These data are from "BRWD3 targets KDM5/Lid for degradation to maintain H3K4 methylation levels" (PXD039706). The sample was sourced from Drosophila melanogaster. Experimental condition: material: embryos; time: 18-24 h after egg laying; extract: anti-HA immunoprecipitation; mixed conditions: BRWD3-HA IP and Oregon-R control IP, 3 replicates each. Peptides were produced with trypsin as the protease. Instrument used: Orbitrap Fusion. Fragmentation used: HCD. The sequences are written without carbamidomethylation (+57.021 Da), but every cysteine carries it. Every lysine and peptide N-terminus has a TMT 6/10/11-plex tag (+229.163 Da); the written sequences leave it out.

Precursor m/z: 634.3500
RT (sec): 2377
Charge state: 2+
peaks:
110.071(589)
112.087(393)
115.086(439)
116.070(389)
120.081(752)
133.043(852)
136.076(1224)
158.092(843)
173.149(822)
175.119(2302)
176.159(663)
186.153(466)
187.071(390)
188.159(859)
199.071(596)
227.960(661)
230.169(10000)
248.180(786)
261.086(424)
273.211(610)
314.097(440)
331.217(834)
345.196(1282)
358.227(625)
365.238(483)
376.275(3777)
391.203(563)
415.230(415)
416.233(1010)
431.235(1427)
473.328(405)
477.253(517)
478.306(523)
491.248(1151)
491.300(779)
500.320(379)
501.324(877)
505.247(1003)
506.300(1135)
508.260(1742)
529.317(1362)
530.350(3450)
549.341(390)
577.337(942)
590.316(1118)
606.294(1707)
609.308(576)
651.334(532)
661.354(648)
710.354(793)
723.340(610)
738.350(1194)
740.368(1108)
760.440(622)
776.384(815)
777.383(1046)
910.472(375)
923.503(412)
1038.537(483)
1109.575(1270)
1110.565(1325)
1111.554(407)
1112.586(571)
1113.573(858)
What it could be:
- YDTEPGK (prob. 80%)
- DYTEPGK (prob. 5%)
Labelled peaks (best match): imm(Y) 136.076; whole tag 230.169; a1 365.238; y1 376.275; b2 508.260; y3 530.350; b3 609.308; a4 710.354; b4 738.350; y5 760.440